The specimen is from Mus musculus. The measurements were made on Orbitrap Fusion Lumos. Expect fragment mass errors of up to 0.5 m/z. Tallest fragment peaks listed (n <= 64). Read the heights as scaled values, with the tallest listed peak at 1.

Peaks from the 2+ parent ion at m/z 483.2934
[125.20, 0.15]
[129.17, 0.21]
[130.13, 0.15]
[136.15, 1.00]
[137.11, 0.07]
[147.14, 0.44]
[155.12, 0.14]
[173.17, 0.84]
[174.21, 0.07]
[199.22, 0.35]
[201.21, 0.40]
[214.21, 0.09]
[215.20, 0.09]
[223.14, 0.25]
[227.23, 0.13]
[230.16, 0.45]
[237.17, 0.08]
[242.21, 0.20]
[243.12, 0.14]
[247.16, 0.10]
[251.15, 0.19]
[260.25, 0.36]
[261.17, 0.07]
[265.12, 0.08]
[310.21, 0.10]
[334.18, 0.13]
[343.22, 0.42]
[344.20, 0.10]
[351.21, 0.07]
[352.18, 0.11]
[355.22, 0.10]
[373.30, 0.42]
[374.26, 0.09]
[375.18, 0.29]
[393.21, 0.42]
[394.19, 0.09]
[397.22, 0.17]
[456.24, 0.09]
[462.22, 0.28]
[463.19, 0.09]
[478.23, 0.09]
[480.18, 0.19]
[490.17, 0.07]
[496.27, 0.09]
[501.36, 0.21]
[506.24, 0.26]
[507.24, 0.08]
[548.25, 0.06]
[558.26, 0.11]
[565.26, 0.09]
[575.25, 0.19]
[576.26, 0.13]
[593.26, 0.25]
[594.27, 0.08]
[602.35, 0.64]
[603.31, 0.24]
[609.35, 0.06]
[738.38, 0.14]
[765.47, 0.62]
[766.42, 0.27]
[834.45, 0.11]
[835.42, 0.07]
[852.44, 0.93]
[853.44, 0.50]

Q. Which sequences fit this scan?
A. LIGT(+79.97)KLLK [0.99]

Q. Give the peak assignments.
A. 129.17 [y1-18]; 147.14 [y1]; 199.22 [a2]; 227.23 [b2]; 242.21 [y2-18]; 251.15 [y4(2+)]; 260.25 [y2]; 355.22 [y3-18]; 373.30 [y3]; 374.26 [y3+i]; 501.36 [y4]; 575.25 [b5-18]; 593.26 [b5]; 594.27 [b5+i]; 834.45 [y7-18]; 852.44 [y7]; 853.44 [y7+i]

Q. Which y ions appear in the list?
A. y1, y2, y3, y4 and y7.

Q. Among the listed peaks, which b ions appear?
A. b2 and b5.

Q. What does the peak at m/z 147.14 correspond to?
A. m/z 147.14 represents y1, namely the last residue (K), charge 1+.